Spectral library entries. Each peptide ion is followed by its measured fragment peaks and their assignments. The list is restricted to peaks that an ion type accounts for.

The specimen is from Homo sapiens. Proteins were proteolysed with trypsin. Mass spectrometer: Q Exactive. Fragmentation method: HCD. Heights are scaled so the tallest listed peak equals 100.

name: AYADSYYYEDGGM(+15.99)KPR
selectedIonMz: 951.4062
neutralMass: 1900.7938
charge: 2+
mz: [136.0755, 175.1189, 187.0712, 207.1127, 235.1075, 272.1714, 274.1030, 306.1447, 350.1343, 421.1712, 437.1654, 490.1925, 508.2029, 597.3456, 653.2557, 661.3437, 671.2671, 712.3724, 776.3707, 841.4149, 905.4133, 919.4042, 1004.4777, 1068.4760, 1167.5410, 1231.5394, 1330.6061, 1394.6039, 1417.6298, 1481.6400, 1532.6649, 1596.6614, 1603.6956]
abundance: [74, 20, 15, 88, 84, 37, 17, 19, 22, 22, 15, 19, 28, 46, 13, 61, 20, 25, 43, 39, 60, 21, 82, 100, 83, 85, 30, 28, 18, 17, 14, 13, 14]
ion: ["Imm-Y", "y1+", "int(AD)", "a2+", "b2+", "y2+", "int(ADS)", "b3+", "int(YAD)", "b4+", "int(YADS)", "b5-H2O+", "b5+", "y6-CH4SO+", "b6-H2O+", "y6+", "b6+", "y7-CH4SO+", "y7+", "y8-CH4SO+", "y8+", "p-CH4SO++", "y9-CH4SO+", "y9+", "y10-CH4SO+", "y10+", "y11-CH4SO+", "y11+", "y12-CH4SO+", "y12+", "y13-CH4SO+", "y13+", "y14-CH4SO+"]
Conf.: 99%

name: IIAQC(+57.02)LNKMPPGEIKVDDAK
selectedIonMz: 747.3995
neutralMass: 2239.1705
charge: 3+
mz: [101.0712, 102.0553, 129.1022, 130.0862, 147.1126, 199.1804, 200.1031, 218.1498, 227.1752, 243.1449, 333.1768, 360.1335, 473.2182, 536.2880, 547.2717, 584.8132, 586.3018, 622.3538, 675.3660, 788.4508, 907.9609, 963.4778, 974.5165, 1007.5085, 1054.5521, 1071.5670, 1150.6079, 1168.6194, 1299.6588]
abundance: [8, 7, 64, 12, 23, 76, 7, 43, 40, 7, 10, 11, 9, 14, 13, 64, 10, 8, 11, 9, 14, 7, 16, 32, 10, 53, 11, 100, 16]
ion: ["Imm-Q", "Imm-E", "y1-H2O+", "y1-NH3+", "y1+", "a2+", "int(AQ)", "y2+", "b2+", "int(NK)", "y3+", "int(AQC(+57.02))", "int(IAQC(+57.02))", "y10++", "y5+", "y11++", "b5+", "int(PPGEIK)", "y6+", "y7+", "y16++", "y17-NH3++", "y9+", "y18++", "b9-H2O+", "y10+", "y11-H2O+", "y11+", "y12+"]
Conf.: 99%

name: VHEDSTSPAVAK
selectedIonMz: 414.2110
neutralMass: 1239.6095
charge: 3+
mz: [101.1076, 110.0714, 129.1021, 130.0861, 147.1126, 200.1393, 209.1393, 218.1498, 237.1345, 243.1575, 256.1288, 268.1654, 317.2181, 339.2026, 357.1790, 366.1762, 382.1352, 388.2546, 481.2031, 485.3076, 550.2248, 568.2341, 572.3401, 651.2715, 669.2811]
abundance: [7, 52, 100, 29, 57, 7, 7, 36, 46, 49, 9, 43, 22, 17, 20, 17, 13, 34, 25, 69, 17, 12, 15, 22, 6]
ion: ["Imm-K", "Imm-H", "y1-H2O+", "y1-NH3+", "y1+", "y2-H2O+", "a2+", "y2+", "b2+", "y5++", "int(SPA)", "int(PAV)", "y3+", "int(PAVA)", "int(TSPA)", "b3+", "int(HED)", "y4+", "b4+", "y5+", "b5-H2O+", "b5+", "y6+", "b6-H2O+", "b6+"]
Conf.: 99%

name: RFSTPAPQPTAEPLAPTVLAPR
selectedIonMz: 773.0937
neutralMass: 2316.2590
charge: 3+
mz: [120.0798, 171.1127, 181.0970, 183.1492, 199.1076, 211.1439, 226.1185, 252.1340, 270.1447, 272.1713, 282.1810, 343.2097, 377.2342, 379.2029, 399.1870, 456.2923, 492.2561, 517.8211, 555.3577, 568.7943, 624.2963, 632.3507, 656.4065, 660.3452, 753.4602, 824.4970, 857.4613, 885.4557, 937.5838, 1034.6334, 1083.5592, 1126.5972, 1154.5942, 1163.6764, 1234.7140, 1255.6401, 1283.6357, 1432.8141, 1564.8101]
abundance: [4, 6, 10, 11, 10, 12, 21, 8, 6, 4, 10, 4, 6, 4, 18, 6, 8, 10, 4, 4, 3, 7, 4, 54, 67, 24, 20, 77, 8, 100, 4, 3, 5, 15, 9, 8, 26, 15, 4]
ion: ["Imm-F", "int(TP-CO)", "int(TP-H2O)", "int(PL-CO)", "int(TP)", "int(PL)", "int(PQ)", "int(TPA-H2O)", "int(TPA)", "y2+", "int(PLA)", "y3+", "y7++", "b7++", "int(PTAE)", "y4+", "b4+", "y10++", "y5+", "b11-H2O++", "int(PQPTAE)", "a6+", "y6+", "b6+", "y7+", "y8+", "a8+", "b8+", "y9+", "y10+", "b10+", "a11+", "b11+", "y11+", "y12+", "a12+", "b12+", "y14+", "b15+"]
Conf.: 99%

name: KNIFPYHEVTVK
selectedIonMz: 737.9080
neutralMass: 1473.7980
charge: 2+
mz: [110.0716, 120.0808, 129.1021, 130.0861, 147.1126, 200.1392, 226.1185, 228.1341, 243.1450, 246.1811, 328.2344, 338.2183, 339.2022, 347.2288, 356.2286, 375.2019, 398.1824, 446.2961, 475.3018, 486.2690, 503.2969, 515.2600, 527.2242, 575.3398, 606.3128, 626.2916, 712.3969, 727.3409, 729.3953, 875.4627, 972.5126, 1119.5811, 1128.5803, 1232.6700, 1346.7091]
abundance: [15, 9, 83, 12, 22, 12, 18, 15, 13, 8, 7, 13, 11, 14, 19, 7, 6, 9, 14, 9, 20, 14, 16, 10, 13, 18, 16, 13, 8, 10, 100, 40, 7, 15, 14]
ion: ["Imm-H", "Imm-F", "y1-H2O+", "y1-NH3+", "y1+", "int(NI-CO)", "b2-NH3+", "int(NI)", "b2+", "y2+", "a3+", "b3-H2O+", "b3-NH3+", "y3+", "b3+", "int(NIF)", "int(PYH)", "y4+", "a4+", "b4-NH3+", "b4+", "b8++", "int(PYHE)", "y5+", "b10-H2O++", "int(PYHEV)", "y6+", "int(PYHEVT)", "p-NH3++", "y7+", "y8+", "y9+", "b9+", "y10+", "y11+"]
Conf.: 99%

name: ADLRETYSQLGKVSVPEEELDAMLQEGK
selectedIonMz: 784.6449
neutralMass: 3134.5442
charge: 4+
mz: [102.0552, 104.0530, 129.1021, 136.0754, 147.1127, 186.1235, 199.1075, 204.1342, 227.1024, 229.1183, 241.0817, 242.1497, 259.0923, 315.1659, 318.1117, 333.1765, 356.1448, 414.2706, 431.1959, 443.2242, 444.2067, 461.2346, 485.1870, 574.3187, 686.3453, 705.3586, 713.2969, 722.3848, 731.3890, 765.8962, 774.9027, 776.3954, 815.4317, 824.4373, 849.4078, 891.4222, 928.4798, 936.4397, 937.4853, 992.9986, 1002.0057, 1004.5057, 1057.5220, 1064.4980, 1066.5250, 1133.5494, 1149.5854, 1177.5825, 1180.5829, 1234.6046, 1262.5929, 1461.7794, 1647.8693]
abundance: [26, 5, 14, 6, 6, 8, 11, 16, 27, 9, 8, 6, 13, 16, 8, 22, 30, 5, 7, 12, 20, 28, 29, 50, 9, 46, 23, 8, 17, 13, 14, 50, 22, 38, 21, 100, 6, 12, 22, 7, 19, 29, 8, 34, 29, 13, 6, 40, 6, 21, 6, 5, 10]
ion: ["Imm-E", "Imm-M", "y1-H2O+", "Imm-Y", "y1+", "y2-H2O+", "int(PE-CO)", "y2+", "int(PE)", "int(DL)", "int(EE-H2O)", "int(QL)", "int(EE)", "y3-H2O+", "int(DAM)", "y3+", "int(PEE)", "int(KVSV)", "int(LDAM)", "y4-H2O+", "y4-NH3+", "y4+", "int(PEEE)", "y5+", "b6+", "y6+", "int(PEEELD)", "b13-H2O++", "b13++", "b14-H2O++", "b14++", "y7+", "b15-H2O++", "b15++", "b7+", "y8+", "b17-H2O++", "b8+", "b17++", "b18-H2O++", "b18++", "y9+", "b19-H2O++", "b9+", "b19++", "y10+", "a10+", "b10+", "b21++", "b11+", "y11+", "b13+", "b15+"]
Conf.: 99%